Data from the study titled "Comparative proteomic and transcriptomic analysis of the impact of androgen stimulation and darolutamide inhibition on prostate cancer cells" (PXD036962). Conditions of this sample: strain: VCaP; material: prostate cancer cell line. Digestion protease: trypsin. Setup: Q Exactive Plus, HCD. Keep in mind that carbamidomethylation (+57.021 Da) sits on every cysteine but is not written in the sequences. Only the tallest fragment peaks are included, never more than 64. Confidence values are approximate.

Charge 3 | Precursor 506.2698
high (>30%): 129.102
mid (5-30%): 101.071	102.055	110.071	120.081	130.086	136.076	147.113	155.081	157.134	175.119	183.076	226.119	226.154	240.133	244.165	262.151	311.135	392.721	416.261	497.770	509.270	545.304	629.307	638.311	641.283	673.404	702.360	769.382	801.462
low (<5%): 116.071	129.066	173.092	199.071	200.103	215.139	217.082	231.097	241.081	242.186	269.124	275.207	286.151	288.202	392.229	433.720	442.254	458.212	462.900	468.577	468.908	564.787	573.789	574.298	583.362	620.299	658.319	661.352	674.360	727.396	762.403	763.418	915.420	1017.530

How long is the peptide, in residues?
The peptide is 12 residues long.

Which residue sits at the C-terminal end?
Arginine, i.e. R.

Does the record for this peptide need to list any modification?
No, there is none to report.

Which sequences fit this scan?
{"LKEESEQKEQLR": "99%"}

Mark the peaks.
101.071 immonium Q, 102.055 immonium E, 175.119 y1, 242.186 b2, 288.202 y2, 392.229 y6-18^2, 392.721 y6-17^2, 416.261 y3, 468.577 y11^3, 468.908 y11^3 13C, 509.270 y8^2, 545.304 y4, 564.787 y9-18^2, 573.789 y9^2, 629.307 y10-18^2, 638.311 y10^2, 673.404 y5, 702.360 y11^2, 801.462 y6, 1017.530 y8